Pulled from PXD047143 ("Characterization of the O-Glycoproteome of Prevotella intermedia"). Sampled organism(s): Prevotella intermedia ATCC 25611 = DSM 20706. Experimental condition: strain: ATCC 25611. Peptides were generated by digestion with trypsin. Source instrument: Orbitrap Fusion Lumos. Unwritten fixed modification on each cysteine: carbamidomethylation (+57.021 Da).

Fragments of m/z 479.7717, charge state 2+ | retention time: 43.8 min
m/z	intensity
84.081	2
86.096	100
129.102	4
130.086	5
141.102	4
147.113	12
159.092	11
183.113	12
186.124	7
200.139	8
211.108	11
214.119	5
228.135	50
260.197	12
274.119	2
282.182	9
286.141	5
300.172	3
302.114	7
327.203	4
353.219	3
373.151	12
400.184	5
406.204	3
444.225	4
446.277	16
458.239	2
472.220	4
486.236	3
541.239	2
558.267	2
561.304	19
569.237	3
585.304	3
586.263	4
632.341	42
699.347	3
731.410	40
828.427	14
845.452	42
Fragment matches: y1 147.11, y2 260.20, y3 446.28, y4 561.30, y5 632.34, y6 731.41, y7 845.45, b2 228.14, b3 327.20, b6 699.35, y1-H2O 129.10, y1-NH3 130.09, y7-NH3 828.43, b2-NH3 211.11, a2 200.14, internal NV-CO 186.12, internal NV 214.12, internal DW-CO 274.12, internal VAD 286.14, internal WL 300.17, internal DW 302.11, internal ADW 373.15, internal NVAD 400.18, internal VADW 472.22, internal ADWL 486.24, imm K-NH3 84.08, imm L/I 86.10, imm W 159.09
ID: INVADWLK
Confidence: 99%
Could also be: none close
Mods: none
Theoretical neutral mass: 957.5284 Da
Precursor mass error: +0.5 ppm
Matched intensity: 90%
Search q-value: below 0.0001
Source protein: Elongation factor Ts (tsf, A0AAD1BI84)
Location: 312-319
Species: Prevotella intermedia
Precursor neutral mass: 957.529 Da
Residues the ladder does not order: none